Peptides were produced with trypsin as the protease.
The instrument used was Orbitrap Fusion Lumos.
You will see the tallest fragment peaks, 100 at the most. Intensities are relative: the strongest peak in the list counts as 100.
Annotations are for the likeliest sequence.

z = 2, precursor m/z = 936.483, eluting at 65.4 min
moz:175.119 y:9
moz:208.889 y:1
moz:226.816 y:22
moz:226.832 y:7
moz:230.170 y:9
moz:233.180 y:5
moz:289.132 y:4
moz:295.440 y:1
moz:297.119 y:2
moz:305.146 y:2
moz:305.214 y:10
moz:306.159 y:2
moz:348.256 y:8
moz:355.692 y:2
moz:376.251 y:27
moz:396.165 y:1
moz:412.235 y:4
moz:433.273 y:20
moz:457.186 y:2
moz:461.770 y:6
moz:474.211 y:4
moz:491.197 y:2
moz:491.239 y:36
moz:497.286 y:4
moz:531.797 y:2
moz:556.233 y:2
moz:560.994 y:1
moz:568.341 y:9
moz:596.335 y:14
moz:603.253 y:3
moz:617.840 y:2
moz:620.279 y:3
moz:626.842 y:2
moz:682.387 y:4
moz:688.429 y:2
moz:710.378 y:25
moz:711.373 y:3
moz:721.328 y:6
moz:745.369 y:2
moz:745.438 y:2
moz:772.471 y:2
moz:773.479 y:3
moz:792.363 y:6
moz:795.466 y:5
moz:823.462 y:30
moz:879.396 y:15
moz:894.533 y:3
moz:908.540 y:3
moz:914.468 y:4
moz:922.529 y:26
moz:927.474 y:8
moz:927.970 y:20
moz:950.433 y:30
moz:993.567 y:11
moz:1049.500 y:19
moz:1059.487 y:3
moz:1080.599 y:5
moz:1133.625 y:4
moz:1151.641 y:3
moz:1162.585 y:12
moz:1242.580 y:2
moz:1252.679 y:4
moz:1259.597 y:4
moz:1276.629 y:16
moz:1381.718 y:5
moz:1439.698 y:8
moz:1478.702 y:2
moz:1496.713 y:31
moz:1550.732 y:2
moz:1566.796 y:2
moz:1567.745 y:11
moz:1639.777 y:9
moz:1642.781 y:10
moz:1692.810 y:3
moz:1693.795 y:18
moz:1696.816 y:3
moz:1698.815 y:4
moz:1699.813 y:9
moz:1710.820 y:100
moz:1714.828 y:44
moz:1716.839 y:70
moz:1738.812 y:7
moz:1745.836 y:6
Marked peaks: {"y1": 175.119, "y2-NH3": 289.132, "cleaved tag": 305.214, "y2": 306.159, "a1": 348.256, "b1": 376.251, "b2": 433.273, "y4-NH3": 474.211, "y4": 491.239, "a3": 568.341, "b3": 596.335, "y5-NH3": 603.253, "y5": 620.279, "a4": 682.387, "b4": 710.378, "y6": 721.328, "y7": 792.363, "a5": 795.466, "b5": 823.462, "y8": 879.396, "a6": 894.533, "b6": 922.529, "parent-H2O^2+": 927.474, "parent-NH3^2+": 927.970, "y9": 950.433, "b7": 993.567, "y10": 1049.500, "b8": 1080.599, "b9-H2O": 1133.625, "b9": 1151.641, "y11": 1162.585, "b10": 1252.679, "y12-NH3": 1259.597, "y12": 1276.629, "b11": 1381.718, "y13": 1439.698, "y14-H2O": 1478.702, "y14": 1496.713, "b13": 1566.796}
First choice: (+304.21)-AGYNLVASATEGQMR
Match confidence: almost certain
Formula: C73[13C]7H131N21[15N]2O26S